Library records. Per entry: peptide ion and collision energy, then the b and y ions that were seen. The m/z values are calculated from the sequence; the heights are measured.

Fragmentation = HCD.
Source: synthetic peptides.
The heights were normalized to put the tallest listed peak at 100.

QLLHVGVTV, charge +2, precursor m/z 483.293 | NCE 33
110.071 | 13 imm H
118.086 | 48 y1
219.134 | 100 y2
242.150 | 6 b2
324.695 | 3 b6^2+
355.234 | 4 b3
374.229 | 2 b7^2+
424.753 | 1 b8^2+
474.292 | 47 y5
492.293 | 12 b4
591.361 | 9 b5
611.351 | 4 y6
648.383 | 20 b6
724.435 | 8 y7
747.451 | 18 b7
837.519 | 3 y8
848.499 | 5 b8

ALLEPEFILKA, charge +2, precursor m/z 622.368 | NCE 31
185.128 | 65 b2
218.150 | 13 y2
298.213 | 28 b3
331.234 | 10 y3
409.245 | 34 y7^2+
427.255 | 6 b4
444.318 | 5 y4
591.386 | 13 y5
720.429 | 4 y6
800.419 | 3 b7
817.482 | 100 y7
946.524 | 27 y8
1059.609 | 30 y9

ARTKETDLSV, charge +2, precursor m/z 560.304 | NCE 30
118.086 | 14 y1
205.118 | 81 y2
228.146 | 9 b2
318.202 | 7 y3
329.193 | 5 b3
344.193 | 15 b6^2+
401.706 | 73 b7^2+
457.288 | 11 b4
458.248 | 100 b8^2+
501.764 | 79 b9^2+
586.331 | 23 b5
687.378 | 18 b6
802.405 | 72 b7
915.489 | 61 b8
1002.521 | 10 b9

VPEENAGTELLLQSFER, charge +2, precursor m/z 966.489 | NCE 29
175.119 | 24 y1
197.128 | 17 b2
304.162 | 11 y2
326.171 | 16 b3
451.230 | 7 y3
455.214 | 20 b4
538.262 | 46 y4
569.257 | 23 b5
640.294 | 21 b6
666.321 | 45 y5
779.405 | 51 y6
892.489 | 43 y7
916.955 | 76 y16^2+
1005.573 | 36 y8
1040.490 | 8 b10
1134.615 | 26 y9
1235.663 | 24 y10
1266.658 | 6 b12
1292.684 | 100 y11
1363.722 | 44 y12
1477.765 | 30 y13
1606.807 | 22 y14
1735.850 | 21 y15

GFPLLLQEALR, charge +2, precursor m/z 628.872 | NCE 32
175.119 | 10 y1
205.097 | 7 b2
288.203 | 5 y2
302.150 | 16 b3
308.674 | 1 y5^2+
359.240 | 9 y3
415.234 | 7 b4
421.758 | 1 y7^2+
478.300 | 2 y8^2+
488.283 | 17 y4
526.827 | 100 y9^2+
528.318 | 8 b5
616.341 | 48 y5
641.402 | 2 b6
729.425 | 82 y6
842.509 | 92 y7
955.594 | 30 y8
1052.646 | 36 y9

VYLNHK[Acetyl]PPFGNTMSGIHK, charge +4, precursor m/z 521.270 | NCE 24
147.113 | 7 y1
263.139 | 24 b2
314.166 | 18 b5^2+
387.202 | 10 y7^2+
399.219 | 15 b6^2+
429.217 | 16 y12^3+
447.745 | 10 b7^2+
454.277 | 4 y4
472.735 | 7 y9^2+
531.605 | 6 y14^3+
541.309 | 45 y5
569.619 | 4 y15^3+
594.795 | 23 y11^2+
607.314 | 100 y16^3+
643.322 | 59 y12^2+
655.338 | 15 b11^2+
661.668 | 71 y17^3+
672.350 | 20 y6
705.862 | 22 b12^2+
773.397 | 6 y7
797.430 | 16 b6
887.440 | 5 y8
944.462 | 14 y9